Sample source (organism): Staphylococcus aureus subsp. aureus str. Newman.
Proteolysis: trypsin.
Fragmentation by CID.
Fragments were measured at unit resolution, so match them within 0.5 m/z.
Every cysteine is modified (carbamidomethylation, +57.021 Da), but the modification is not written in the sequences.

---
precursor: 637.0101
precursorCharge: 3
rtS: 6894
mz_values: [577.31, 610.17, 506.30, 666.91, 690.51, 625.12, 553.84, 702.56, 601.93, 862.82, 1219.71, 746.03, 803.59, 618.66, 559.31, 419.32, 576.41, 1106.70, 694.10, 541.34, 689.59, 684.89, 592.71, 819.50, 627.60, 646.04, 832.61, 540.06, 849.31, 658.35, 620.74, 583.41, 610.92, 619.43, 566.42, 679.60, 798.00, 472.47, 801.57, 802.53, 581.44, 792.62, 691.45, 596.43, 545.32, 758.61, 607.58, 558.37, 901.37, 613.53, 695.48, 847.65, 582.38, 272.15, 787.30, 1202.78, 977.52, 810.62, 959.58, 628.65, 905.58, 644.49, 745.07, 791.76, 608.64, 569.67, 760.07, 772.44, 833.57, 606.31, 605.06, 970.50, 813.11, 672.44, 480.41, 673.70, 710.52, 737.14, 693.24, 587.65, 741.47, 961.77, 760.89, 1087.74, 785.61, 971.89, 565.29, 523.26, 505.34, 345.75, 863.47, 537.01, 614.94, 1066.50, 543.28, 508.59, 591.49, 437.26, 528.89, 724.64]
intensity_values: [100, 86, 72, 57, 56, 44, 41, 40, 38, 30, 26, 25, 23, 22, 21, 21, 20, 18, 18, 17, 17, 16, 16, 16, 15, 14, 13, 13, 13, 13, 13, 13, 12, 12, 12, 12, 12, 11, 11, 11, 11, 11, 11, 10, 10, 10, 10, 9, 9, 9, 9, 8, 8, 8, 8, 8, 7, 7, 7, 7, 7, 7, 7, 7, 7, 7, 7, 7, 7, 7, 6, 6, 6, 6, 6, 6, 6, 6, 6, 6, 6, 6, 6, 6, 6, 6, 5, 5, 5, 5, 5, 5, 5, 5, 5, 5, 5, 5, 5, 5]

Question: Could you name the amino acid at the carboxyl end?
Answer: Arginine [R].

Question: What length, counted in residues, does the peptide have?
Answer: It has 17 residues.

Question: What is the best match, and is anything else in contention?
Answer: ANELLK(+8)DNAELIASFSR(+10)
Probability correct: 99%

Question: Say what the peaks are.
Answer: y2 +SR(+10) = 272.15; y3 +F = 419.32; y4 +S = 506.30; y5 +A = 577.31; y6 +I = 690.51; y6^2+ = 345.75; y7 +L = 803.59; y12^2+ = 684.89; y13^2+ +L = 741.47; y14^2+ +L = 798.00; b5 = 541.34; b7 +K(+8)D = 792.62; b9 +NA = 977.52; b10 +E = 1106.70; b10^2+ = 553.84; b11 +L = 1219.71; b11^2+ = 610.17; b12^2+ +I = 666.91; b13^2+ +A = 702.56; b14^2+ +S = 746.03; b15^2+ +F = 819.50; y6-18 = 672.44; y7-18 = 785.61; b9-18 = 959.58; y5-18 or y10^2+ = 559.31; y15^2+ or b16^2+ = 862.82; y6 iso1 = 691.45

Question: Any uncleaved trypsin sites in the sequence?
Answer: Count: 0.

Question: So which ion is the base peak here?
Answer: The peak at m/z 577.31 is the ion y5, which here means the last 5 residues (ASFSR), charge 1+.

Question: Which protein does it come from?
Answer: Fructose-bisphosphate aldolase class 1 (fda, A6QK93), residues 246 to 262.